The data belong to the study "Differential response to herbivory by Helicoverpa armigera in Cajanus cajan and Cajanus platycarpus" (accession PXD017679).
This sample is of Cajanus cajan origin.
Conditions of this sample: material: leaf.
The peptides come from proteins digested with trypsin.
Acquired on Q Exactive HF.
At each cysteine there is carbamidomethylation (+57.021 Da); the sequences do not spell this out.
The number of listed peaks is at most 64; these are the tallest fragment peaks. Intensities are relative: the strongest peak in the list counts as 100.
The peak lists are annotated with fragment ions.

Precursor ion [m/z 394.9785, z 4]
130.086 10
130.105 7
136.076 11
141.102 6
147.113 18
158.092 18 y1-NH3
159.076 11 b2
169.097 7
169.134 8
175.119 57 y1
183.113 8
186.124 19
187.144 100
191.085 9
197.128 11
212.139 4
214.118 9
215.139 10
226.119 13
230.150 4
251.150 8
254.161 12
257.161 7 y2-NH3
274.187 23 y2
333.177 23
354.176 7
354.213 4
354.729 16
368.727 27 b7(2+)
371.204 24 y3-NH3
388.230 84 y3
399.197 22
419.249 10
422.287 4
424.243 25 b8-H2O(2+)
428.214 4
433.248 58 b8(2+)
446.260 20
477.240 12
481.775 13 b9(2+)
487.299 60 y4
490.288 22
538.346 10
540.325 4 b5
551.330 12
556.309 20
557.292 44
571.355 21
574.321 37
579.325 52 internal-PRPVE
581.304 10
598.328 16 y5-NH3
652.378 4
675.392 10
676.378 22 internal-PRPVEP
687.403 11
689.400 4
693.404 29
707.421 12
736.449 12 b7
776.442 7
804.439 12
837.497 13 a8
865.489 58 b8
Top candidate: GTKPRPVEPQVNVR (almost certain)
Formula: C68H117N23O20
Theoretical neutral mass: 1575.8845 Da
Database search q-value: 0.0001
Source protein: NAD(P)H-quinone oxidoreductase subunit M, chloroplastic (KK1_009211, A0A151TSI6)
Position in protein: 70-83
Species: Cajanus cajan
Residues the ladder does not order: G1-T2, K3-R5, P6-V7